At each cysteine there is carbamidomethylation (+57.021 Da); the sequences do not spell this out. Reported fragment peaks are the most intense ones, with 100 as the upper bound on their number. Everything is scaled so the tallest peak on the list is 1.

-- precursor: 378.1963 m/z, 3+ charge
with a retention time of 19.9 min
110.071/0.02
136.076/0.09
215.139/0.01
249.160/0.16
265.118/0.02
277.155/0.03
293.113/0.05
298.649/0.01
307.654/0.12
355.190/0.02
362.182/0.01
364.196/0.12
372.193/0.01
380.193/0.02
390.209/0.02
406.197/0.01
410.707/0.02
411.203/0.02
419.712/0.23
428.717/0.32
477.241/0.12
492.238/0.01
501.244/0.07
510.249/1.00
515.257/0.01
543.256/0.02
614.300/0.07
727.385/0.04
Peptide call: LYELHSSQR
Conf.: very high
Formula: C49H77N15O16; Monoisotopic mass: 1131.5673 Da; Precursor error: -0.2 ppm; Explained intensity: 97%; Residues whose order the peaks leave open: S7-R9
Ions assigned: 110.071: imm. H; 136.076: imm. Y; 249.160: a2+; 265.118: internal YE-CO; 277.155: b2+; 293.113: internal YE; 298.649: y5-H2O++; 307.654: y5++; 355.190: y6-H2O++; 362.182: internal ELH-H2O; 364.196: y6++; 372.193: b6++; 380.193: internal ELH; 390.209: y3+; 406.197: b3+; 419.712: y7-H2O++; 428.717: y7++; 477.241: y4+; 501.244: y8-H2O++; 510.249: y8++; 543.256: internal YELH; 614.300: y5+; 727.385: y6+

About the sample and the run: Conditions of this sample: run type: standard. The peptide ions were fragmented by HCD. Material: synthetic peptides.